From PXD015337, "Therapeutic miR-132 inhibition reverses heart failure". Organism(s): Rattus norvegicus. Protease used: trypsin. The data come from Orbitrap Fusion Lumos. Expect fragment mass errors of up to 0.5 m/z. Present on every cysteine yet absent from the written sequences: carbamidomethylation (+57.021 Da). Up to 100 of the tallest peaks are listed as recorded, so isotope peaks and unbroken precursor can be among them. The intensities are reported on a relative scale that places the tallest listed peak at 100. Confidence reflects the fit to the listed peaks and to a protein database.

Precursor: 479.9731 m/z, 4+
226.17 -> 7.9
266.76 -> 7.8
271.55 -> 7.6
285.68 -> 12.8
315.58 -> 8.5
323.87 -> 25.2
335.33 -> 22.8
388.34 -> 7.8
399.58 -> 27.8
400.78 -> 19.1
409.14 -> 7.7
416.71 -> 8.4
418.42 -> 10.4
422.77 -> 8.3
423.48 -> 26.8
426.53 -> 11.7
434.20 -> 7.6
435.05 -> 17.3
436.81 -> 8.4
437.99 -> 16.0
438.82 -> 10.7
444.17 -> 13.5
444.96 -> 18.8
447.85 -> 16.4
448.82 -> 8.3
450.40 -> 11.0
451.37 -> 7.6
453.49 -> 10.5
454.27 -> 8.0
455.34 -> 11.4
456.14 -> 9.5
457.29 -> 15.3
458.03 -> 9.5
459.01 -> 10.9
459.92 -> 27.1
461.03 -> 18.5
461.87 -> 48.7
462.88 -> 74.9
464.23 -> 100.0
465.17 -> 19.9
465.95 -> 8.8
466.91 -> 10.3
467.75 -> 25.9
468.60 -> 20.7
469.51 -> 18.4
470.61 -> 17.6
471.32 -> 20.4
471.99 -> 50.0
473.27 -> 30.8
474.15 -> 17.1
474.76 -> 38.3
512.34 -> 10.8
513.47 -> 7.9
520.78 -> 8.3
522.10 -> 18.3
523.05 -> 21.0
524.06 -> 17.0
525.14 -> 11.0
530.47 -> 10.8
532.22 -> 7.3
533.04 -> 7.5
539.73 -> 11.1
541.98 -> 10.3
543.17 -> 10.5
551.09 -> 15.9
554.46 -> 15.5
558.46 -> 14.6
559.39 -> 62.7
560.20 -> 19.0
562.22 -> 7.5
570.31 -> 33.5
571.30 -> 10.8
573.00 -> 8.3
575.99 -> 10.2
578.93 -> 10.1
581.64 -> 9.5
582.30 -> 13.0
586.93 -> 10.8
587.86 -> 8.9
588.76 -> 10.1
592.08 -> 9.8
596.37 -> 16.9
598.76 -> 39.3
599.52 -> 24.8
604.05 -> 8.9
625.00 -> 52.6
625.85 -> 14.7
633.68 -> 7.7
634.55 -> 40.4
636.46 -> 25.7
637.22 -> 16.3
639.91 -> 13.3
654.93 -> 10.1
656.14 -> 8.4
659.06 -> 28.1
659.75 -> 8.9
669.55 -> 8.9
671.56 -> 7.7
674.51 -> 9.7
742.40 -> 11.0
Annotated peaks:
266.76 → y4++
437.99 → y7++
462.88 → b11+++
532.22 → y4
559.39 → y9++
570.31 → b4
571.30 → b4 13C
578.93 → b9++
625.00 → y10++
636.46 → b10++
674.51 → y11++
Peptide call: M[Oxidation]REHVMNEIDNNKDR
Reliability: fairly high, 95%
Mods: oxidation on M1; Calculated mass: 1915.8629 Da; Intensity explained: 18%; Protein match: Nucleobindin-2 (Nucb2, Q9JI85); Protein positions: 297-311; Species: Rattus norvegicus